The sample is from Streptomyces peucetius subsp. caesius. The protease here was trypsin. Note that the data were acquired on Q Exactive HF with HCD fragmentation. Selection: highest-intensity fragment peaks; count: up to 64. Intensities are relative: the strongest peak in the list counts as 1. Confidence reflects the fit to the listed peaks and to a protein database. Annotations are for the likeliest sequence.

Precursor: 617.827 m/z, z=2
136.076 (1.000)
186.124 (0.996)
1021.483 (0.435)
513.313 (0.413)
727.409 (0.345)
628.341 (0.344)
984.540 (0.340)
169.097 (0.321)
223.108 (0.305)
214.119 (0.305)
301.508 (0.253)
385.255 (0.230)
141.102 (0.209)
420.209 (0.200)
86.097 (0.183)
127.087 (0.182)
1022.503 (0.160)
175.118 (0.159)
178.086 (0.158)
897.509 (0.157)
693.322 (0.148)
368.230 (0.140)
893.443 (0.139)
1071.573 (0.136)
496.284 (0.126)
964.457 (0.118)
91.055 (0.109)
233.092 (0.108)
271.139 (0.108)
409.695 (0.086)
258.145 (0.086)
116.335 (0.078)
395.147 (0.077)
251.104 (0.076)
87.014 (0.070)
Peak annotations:
ion	m/z
y1 +R	175.118
y3 +PL	385.255
y4 +Q	513.313
y5 +D	628.341
y6 +V	727.409
y8 +GL	897.509
y9 +S	984.540
y10 +S	1071.573
b2 +YS	251.104
y3-NH3	368.230
y4-NH3	496.284
b2-H2O	233.092
a2	223.108
int SGL	258.145
immonium L/I	86.097
immonium Y	136.076
Possible peptides:
1) YSSGLVDQPLR | confident
PTMs: none | Formula: C54H87N15O18 | Calculated mass: 1233.6354 Da | Matched intensity: 50% | Bond coverage: 8 of 10 | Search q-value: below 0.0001 | Neutral mass: 1233.639 Da | Residues whose order the peaks leave open: G4-L5, P9-L10